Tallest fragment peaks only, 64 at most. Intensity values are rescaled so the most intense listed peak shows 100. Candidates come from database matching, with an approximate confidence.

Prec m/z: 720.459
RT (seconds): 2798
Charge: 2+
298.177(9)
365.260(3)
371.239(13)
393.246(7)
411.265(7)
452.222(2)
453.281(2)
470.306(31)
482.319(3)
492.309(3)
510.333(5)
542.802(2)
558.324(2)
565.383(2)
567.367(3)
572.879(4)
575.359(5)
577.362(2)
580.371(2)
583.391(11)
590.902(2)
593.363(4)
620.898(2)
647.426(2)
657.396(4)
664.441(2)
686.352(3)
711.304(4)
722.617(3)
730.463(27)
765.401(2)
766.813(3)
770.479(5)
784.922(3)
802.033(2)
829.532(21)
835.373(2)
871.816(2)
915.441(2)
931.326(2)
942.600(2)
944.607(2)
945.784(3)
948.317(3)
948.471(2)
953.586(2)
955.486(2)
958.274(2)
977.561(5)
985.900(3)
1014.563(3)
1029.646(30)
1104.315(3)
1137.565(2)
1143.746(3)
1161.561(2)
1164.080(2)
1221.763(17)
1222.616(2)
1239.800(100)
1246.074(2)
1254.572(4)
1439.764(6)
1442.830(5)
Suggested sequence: SLPISLVFLVPVR (confidence 90%)
Taxon: Homo sapiens
Precursor neutral mass: 1438.903 Da
Order taken from the database: S1-L2, P11-R13
Fragment ions: 298.177 [b3]; 371.239 [y3]; 393.246 [b4-18]; 411.265 [b4]; 453.281 [y4-17]; 470.306 [y4]; 510.333 [internal PISLV]; 583.391 [y5]; 593.363 [b6-18]; 657.396 [internal PISLVF]; 730.463 [y6]; 829.532 [y7]; 942.600 [y8]; 1029.646 [y9]; 1221.763 [y11-18]; 1239.800 [y11]

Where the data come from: The analysed material came from Homo sapiens. Proteolysis was carried out with trypsin. Mass spectrometer used: maXis.